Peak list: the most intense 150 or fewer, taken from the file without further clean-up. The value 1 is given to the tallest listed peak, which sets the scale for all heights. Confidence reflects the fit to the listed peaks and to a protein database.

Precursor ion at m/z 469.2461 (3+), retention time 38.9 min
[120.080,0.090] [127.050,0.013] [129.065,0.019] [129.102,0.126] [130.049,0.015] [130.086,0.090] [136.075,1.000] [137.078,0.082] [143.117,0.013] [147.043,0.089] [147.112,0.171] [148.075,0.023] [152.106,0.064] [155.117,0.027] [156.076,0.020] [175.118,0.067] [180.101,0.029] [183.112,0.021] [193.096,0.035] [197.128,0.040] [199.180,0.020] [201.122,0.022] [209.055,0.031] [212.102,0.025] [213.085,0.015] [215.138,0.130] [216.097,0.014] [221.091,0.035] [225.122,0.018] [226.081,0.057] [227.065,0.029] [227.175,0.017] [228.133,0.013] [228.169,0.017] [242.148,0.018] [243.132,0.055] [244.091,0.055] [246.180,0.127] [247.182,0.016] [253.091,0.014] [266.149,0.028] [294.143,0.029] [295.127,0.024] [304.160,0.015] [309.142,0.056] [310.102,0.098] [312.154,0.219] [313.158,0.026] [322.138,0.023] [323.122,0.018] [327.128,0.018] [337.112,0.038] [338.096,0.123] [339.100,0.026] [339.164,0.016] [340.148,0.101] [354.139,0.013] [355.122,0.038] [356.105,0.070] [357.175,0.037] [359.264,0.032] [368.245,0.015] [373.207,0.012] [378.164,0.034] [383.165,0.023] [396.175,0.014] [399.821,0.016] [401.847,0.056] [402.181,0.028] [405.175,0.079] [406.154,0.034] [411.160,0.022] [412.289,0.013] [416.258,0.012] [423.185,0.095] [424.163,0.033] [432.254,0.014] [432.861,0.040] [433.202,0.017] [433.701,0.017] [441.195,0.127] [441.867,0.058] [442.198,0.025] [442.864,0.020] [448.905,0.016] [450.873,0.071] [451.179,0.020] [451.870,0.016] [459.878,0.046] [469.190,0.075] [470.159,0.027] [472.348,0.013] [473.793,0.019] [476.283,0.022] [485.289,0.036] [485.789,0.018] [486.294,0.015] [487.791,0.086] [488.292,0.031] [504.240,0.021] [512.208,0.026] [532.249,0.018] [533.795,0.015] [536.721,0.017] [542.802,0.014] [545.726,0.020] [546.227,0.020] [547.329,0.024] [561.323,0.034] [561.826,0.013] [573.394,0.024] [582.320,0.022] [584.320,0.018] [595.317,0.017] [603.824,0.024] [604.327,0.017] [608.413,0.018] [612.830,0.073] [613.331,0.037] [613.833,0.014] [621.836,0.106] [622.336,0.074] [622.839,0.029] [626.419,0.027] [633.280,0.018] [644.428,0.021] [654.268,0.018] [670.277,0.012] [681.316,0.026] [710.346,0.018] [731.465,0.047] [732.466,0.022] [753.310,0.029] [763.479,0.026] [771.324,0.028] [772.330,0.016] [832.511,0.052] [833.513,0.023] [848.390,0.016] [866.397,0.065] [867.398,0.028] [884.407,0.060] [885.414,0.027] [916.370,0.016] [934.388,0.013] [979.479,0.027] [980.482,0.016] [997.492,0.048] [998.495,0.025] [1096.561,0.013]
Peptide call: YGTDHTSATLIVK
Confidence: almost certain, 99%
Modifications: none
Elemental formula: C62H100N16O21
Calculated mass: 1404.7249 Da
Mass error: -6.0 ppm
Bonds covered: 12 of 12
Measured neutral mass: 1404.716 Da
Stretches of unproven order: none
Labelled peaks: y1-H2O+ 129.102, y1-NH3+ 130.086, imm Y 136.075, imm Y isotope 137.078, y1+ 147.112, a2+ 193.096, b2+ 221.091, y2-H2O+ 228.169, y2+ 246.180, y2+ isotope 247.182, a3+ 294.143, b3+ 322.138, internal TDH 354.139, y3+ 359.264, internal SATL 373.207, internal GTDH 411.160, y4+ 472.348, y9-H2O++ 476.283, y9++ 485.289, y9++ isotope 485.789, y9++ 2nd isotope 486.294, y10-H2O++ 533.795, y10++ 542.802, y5+ 573.394, y11-H2O++ 584.320, y12-H2O++ 612.830, y12-H2O++ isotope 613.331, y12-H2O++ 2nd isotope 613.833, y12++ 621.836, y12++ isotope 622.336, y12++ 2nd isotope 622.839, y6-H2O+ 626.419, y6+ 644.428, y7+ 731.465, y7+ isotope 732.466, y8+ 832.511, y8+ isotope 833.513, b9-H2O+ 916.370, b9+ 934.388

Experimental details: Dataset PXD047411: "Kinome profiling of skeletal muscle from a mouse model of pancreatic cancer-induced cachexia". The sample is from Mus musculus. Sample details: strain: C57BL/6J; material: quadriceps muscle; extract: multiplexed kinase inhibitor bead enrichment. enzyme=trypsin. Tandem mass spectra were obtained on Q Exactive HF by means of HCD fragmentation.